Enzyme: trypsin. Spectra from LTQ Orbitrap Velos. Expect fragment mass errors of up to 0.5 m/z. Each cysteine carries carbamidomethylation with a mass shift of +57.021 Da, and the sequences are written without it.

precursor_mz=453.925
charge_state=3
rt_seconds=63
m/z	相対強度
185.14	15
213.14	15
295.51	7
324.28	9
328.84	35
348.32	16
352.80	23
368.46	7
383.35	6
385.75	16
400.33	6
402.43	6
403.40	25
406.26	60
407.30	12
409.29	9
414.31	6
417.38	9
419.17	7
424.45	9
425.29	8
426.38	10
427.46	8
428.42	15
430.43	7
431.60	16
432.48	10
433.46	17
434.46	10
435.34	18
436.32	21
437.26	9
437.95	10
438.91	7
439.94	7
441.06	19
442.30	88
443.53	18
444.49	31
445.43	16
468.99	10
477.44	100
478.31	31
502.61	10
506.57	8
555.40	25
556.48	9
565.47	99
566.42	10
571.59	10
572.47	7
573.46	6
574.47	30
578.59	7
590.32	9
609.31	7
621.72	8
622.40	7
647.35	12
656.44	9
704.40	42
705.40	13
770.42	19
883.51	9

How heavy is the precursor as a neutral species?
Take the m/z, subtract 1.00728, multiply what remains by 3, and you get 1358.753 Da.

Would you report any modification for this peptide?
No modification to report.

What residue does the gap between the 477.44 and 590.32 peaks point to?
With a residue mass of 113.08, leucine or isoleucine (L/I) matches the gap of 112.88.

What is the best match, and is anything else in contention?
VITQLTGGLAGMAK
Estimated probability: 99%

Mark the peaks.
477.44  y5
565.47  y12-H2O++
442.30  b4 or b9++
406.26  y4
704.40  y8
328.84  b6++
478.31  y5 isotope
574.47  y12++
555.40  b5
403.40  y9++
352.80  y8++
770.42  b8
433.46  b9-H2O++
348.32  b7-H2O++
385.75  b8++
185.14  a2
213.14  b2
705.40  y8 isotope
407.30  y4 isotope
647.35  y7
468.99  b10-H2O++
590.32  y6
883.51  b9
656.44  b6
556.48  b5 isotope
324.28  y7++
506.57  b11++
414.31  a4

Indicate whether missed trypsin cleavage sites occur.
None present.

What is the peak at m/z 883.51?
m/z 883.51, ion b9, the first 9 residues (VITQLTGGL), charge 1+.

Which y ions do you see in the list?
y4, y5, y6, y7, y8, y9 and y12.